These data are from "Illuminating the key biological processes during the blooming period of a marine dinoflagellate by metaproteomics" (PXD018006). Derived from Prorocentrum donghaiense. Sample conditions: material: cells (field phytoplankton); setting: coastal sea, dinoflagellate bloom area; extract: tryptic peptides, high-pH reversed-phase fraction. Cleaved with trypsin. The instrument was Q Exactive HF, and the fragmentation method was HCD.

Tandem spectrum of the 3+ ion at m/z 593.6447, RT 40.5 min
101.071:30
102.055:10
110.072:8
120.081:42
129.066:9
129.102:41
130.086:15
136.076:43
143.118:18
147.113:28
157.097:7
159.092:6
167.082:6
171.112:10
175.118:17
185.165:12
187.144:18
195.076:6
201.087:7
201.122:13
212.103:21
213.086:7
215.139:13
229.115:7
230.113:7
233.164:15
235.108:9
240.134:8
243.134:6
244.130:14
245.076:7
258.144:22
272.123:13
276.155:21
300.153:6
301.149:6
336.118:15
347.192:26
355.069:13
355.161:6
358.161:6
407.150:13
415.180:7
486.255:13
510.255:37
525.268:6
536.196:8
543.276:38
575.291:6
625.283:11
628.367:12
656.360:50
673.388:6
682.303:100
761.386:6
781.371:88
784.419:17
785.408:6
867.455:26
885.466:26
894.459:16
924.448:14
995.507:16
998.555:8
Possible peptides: {"KDEIGIQTLVGDYAEK": "99%"}
Calculated monoisotopic mass: 1777.9098 Da | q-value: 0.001 | From protein: Uncharacterized protein (PCOR1329_LOCUS6614, A0ABN9Q366) | Residues: 339-354
Peaks accounted for:
101.071 → Imm-Q
102.055 → Imm-E
129.102 → y1-H2O
130.086 → y1-NH3
136.076 → Imm-Y
143.118 → internal-IG-CO
147.113 → y1
157.097 → internal-VG
171.112 → internal-IG
187.144 → internal-TL-CO
201.087 → internal-AE
212.103 → internal-QT-H2O
215.139 → internal-TL
230.113 → internal-QT
235.108 → internal-YA
243.134 → internal-EI
244.130 → b2
245.076 → internal-DE
258.144 → y2-H2O
272.123 → internal-VGD
276.155 → y2
300.153 → internal-EIG
336.118 → internal-GDY
347.192 → y3
355.161 → b3-H2O
358.161 → internal-DEI
415.180 → internal-DEIG
486.255 → b4
510.255 → y4
525.268 → b5-H2O
543.276 → b5
625.283 → y5
628.367 → a6
656.360 → b6
682.303 → y6
781.371 → y7
784.419 → b7
867.455 → b8-H2O
885.466 → b8
894.459 → y8
995.507 → y9
998.555 → b9